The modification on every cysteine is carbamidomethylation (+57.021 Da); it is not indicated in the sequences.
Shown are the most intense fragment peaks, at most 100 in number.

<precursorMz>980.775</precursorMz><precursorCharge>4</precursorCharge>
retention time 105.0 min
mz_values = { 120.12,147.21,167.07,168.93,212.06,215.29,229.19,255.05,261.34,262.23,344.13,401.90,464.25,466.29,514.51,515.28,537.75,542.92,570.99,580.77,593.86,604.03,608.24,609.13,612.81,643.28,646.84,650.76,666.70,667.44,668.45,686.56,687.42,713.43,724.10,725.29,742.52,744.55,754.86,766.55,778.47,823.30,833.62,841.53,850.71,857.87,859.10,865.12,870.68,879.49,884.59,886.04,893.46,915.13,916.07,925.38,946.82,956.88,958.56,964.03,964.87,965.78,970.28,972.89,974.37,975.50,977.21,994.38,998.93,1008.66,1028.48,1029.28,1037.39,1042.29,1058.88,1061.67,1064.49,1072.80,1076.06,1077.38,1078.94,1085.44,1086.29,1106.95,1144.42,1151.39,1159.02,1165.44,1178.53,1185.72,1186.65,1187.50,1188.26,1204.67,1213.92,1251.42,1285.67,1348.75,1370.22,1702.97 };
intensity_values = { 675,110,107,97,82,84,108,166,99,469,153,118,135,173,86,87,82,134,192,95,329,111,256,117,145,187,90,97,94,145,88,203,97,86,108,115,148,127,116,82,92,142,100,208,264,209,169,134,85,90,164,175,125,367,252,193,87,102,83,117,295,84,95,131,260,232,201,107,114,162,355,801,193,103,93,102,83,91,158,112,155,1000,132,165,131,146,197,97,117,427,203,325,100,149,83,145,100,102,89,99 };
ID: GLSLLPPRRPPADDASLAVELFGQSFPNPVGLAAGFDK (prob. 90%)
Mods: none
Matched intensity: 29%
Bond coverage: 13 of 37
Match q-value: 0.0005
Source protein: Dihydroorotate dehydrogenase (quinone) (pyrD, A0AAX3WQ63)
Peak annotations: 1085.44: b21(2+) | 120.12: Imm-F | 262.23: y2 | 1185.72: y12 | 1028.48: b20(2+) | 1187.50: b23(2+) | 974.37: y10 | 608.24: y6 | 1186.65: y12 isotope | 1159.02: b22(2+) | 466.29: y4 | 1251.42: b24(2+) | 609.13: y6 isotope | 964.03: b19(2+) | 147.21: y1 | 778.47: y8

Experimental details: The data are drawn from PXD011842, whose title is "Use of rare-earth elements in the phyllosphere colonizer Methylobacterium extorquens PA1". The analysed material came from Methylorubrum extorquens PA1. Conditions of this sample: strain: PA1; material: bacterial cells. The digesting enzyme was trypsin. The instrument was Orbitrap Fusion, and the fragmentation method was HCD. Fragment tolerance: 0.5 m/z.